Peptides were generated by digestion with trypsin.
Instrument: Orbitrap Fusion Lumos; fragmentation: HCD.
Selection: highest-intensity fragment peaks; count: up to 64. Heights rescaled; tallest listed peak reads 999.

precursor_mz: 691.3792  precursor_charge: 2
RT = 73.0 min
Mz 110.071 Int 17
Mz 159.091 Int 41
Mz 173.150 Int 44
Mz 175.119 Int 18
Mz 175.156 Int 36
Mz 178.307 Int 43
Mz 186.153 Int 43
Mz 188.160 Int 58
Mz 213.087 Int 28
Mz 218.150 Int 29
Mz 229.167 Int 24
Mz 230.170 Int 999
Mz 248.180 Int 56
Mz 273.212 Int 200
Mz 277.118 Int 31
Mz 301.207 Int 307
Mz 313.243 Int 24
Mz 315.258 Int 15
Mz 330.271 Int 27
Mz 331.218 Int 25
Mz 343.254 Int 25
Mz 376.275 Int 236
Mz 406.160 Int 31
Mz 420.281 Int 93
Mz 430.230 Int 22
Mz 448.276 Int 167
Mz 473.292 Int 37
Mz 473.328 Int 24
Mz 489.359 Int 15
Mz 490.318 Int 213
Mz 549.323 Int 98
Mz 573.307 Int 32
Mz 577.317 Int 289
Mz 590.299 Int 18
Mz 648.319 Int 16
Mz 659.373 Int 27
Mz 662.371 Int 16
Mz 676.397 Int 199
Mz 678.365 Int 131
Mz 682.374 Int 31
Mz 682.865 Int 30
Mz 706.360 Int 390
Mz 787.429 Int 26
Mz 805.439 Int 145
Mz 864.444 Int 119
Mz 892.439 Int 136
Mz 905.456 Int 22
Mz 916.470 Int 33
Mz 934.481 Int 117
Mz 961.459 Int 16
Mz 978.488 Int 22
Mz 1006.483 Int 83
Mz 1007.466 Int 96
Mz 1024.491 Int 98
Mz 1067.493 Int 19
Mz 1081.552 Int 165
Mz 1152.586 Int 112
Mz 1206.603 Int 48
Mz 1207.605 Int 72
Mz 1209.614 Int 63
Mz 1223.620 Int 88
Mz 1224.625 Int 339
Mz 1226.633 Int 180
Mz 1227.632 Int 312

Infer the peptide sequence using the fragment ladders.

From precursor m/z 691.3792 and charge 2+, the neutral mass comes to 1380.744 Da.

y ladder (C-terminus first), start = water + proton (19.018):
y1 376.275: +357.257 = K(+229.16)
y2 490.318: +114.043 = N
y3 676.397: +186.079 = W
y4 805.439: +129.042 = E
y5 934.481: +129.042 = E
y6 1081.552: +147.071 = F
Remainder from the last y ion to MH+: 300.20 = A with the terminal +229.16

b ions read from the N-terminal end; the starting point is a proton (1.007):
b1 301.207: +300.200 = A with the terminal +229.16
b2 448.276: +147.069 = F
b3 577.317: +129.041 = E
b4 706.360: +129.043 = E
b5 892.439: +186.079 = W
b6 1006.483: +114.044 = N
Step from the final b ion to the whole peptide (MH+ - H2O): 357.26 = K(+229.16)

(tmt)-AFEEWNK(tmt), calculated mass 1380.744 Da, is the peptide that was matched.

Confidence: 0.99
Fragment ions: 230.170 is tag ion, 706.360 is b4, 301.207 is b1, 577.317 is b3, 376.275 is y1, 490.318 is y2, 273.212 is a1, 676.397 is y3, 448.276 is b2, 1081.552 is y6, 805.439 is y4, 892.439 is b5, 678.365 is a4, 864.444 is a5, 934.481 is y5, 549.323 is a3, 420.281 is a2, 1006.483 is b6, 159.091 is Imm-W, 473.292 is y2-NH3, 916.470 is y5-H2O, 682.374 is prec-H2O²⁺, 277.118 is int FE, 406.160 is int FEE, 682.865 is prec-NH3²⁺, 659.373 is y3-NH3, 787.429 is y4-H2O, 978.488 is a6